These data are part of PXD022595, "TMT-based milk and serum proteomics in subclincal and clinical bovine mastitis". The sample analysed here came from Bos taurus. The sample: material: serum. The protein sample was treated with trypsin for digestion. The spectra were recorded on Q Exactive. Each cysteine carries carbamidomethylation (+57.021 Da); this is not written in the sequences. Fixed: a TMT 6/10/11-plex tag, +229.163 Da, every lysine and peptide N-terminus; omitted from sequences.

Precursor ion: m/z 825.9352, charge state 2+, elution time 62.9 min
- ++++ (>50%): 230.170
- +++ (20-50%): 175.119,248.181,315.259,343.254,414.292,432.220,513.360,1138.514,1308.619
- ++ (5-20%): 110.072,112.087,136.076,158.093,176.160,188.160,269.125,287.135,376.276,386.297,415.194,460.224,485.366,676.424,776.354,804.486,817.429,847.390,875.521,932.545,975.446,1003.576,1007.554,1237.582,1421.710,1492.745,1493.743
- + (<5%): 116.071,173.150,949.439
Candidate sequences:
1. LAVYQAGASEGAER (near certain, 99%)
Mods: only the fixed ones
Chemical formula: C68[13C]4H116N19[15N]O24
Monoisotopic mass: 1649.8576 Da
Explained intensity: 76%
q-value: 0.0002
What each peak is: 175.119 is y(1), 432.220 is y(4), 776.354 is y(8), 847.390 is y(9), 975.446 is y(10), 1138.514 is y(11), 1237.582 is y(12), 1308.619 is y(13), 343.254 is b(1), 414.292 is b(2), 513.360 is b(3), 676.424 is b(4), 804.486 is b(5), 875.521 is b(6), 932.545 is b(7), 1003.576 is b(8), 158.093 is y(1)-17, 287.135 is y(2)-17, 415.194 is y(4)-17, 315.259 is a(1), 386.297 is a(2), 485.366 is a(3), 817.429 is p-17^2, 112.087 is immonium R-17, 136.076 is immonium Y, 230.170 is tag ion